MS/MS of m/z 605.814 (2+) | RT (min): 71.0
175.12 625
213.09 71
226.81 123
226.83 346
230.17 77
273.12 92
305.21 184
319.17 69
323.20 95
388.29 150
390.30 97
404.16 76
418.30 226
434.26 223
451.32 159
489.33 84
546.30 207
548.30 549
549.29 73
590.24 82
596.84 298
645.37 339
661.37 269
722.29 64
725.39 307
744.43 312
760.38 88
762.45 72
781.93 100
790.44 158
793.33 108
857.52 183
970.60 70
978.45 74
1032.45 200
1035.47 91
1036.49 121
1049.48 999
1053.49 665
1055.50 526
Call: (+304.21)-LADWMDR (prob. 98%)
Chemical formula: C47[13C]7H84N12[15N]2O15S
Monoisotopic mass: 1209.6137 Da
Backbone bonds with an ion: 4 of 6
Precursor neutral mass: 1209.613 Da
Order not fixed by the main ion series: D3-W4, M5-D6
Annotation: y1 = 175.12, y2-NH3 = 273.12, intact tag = 305.21, a1 = 390.30, y3-NH3 = 404.16, b1 = 418.30, b2 = 489.33, y4-NH3 = 590.24, y5 = 722.29, a4 = 762.45, b4 = 790.44, y6 = 793.33, b6 = 1036.49
Looks chimeric with: (+304.21)-ENPDK(+304.21)EQLLVVNLSGR (4+, m/z 605.60): y3 = 319.17, y5 = 546.30, b2 = 548.30, y6 = 645.37, y7 = 744.43, b4 = 760.38, y8 = 857.52, y9 = 970.60

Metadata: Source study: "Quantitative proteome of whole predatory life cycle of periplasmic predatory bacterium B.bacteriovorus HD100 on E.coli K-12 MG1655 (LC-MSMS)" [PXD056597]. The specimen is from Bdellovibrio bacteriovorus HD100. Experimental condition: strain: HD100 and K-12 MG1655; material: cell pellet; genotype: wild type; medium: Ca/HEPES buffer. Protease for the digest: trypsin. Acquired on Orbitrap Fusion Lumos.